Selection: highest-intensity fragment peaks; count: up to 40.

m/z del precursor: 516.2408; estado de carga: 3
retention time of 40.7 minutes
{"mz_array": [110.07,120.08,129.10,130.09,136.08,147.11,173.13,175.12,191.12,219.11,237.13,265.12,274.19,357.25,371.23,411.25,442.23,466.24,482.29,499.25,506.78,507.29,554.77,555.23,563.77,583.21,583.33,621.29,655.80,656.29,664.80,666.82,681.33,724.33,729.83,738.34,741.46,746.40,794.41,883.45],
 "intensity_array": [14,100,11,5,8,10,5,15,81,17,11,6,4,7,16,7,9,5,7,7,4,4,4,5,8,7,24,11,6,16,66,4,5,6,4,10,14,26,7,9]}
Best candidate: AFSDENHYTAHVR, probability 99%
Modified residues: none
Chemical formula: C67H95N21O22
Precursor mass error: +2.9 ppm
Precursor neutral mass: 1545.701 Da
Residues the ladder does not order: T9-A10
Fragment annotation:
  175.12 y1
  274.19 y2
  411.25 y3
  583.33 y5
  746.40 y6
  883.45 y7
  442.23 y7²⁺
  499.25 y8²⁺
  563.77 y9²⁺
  621.29 y10²⁺
  664.80 y11²⁺
  738.34 y12²⁺
  219.11 b2
  554.77 y9-H2O²⁺
  655.80 y11-H2O²⁺
  656.29 y11-NH3²⁺
  729.83 y12-NH3²⁺
  191.12 a2
  237.13 internal-HV
  265.12 internal-YT
  110.07 H immonium
  120.08 F immonium
  136.08 Y immonium

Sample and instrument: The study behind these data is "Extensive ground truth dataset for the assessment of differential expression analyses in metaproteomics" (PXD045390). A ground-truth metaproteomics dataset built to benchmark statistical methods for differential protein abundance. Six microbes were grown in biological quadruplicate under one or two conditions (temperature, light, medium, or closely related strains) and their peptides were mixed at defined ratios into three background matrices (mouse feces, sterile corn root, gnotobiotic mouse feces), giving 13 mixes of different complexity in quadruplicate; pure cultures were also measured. The enzyme used for digestion was trypsin. Acquired on Orbitrap Exploris 480 with HCD.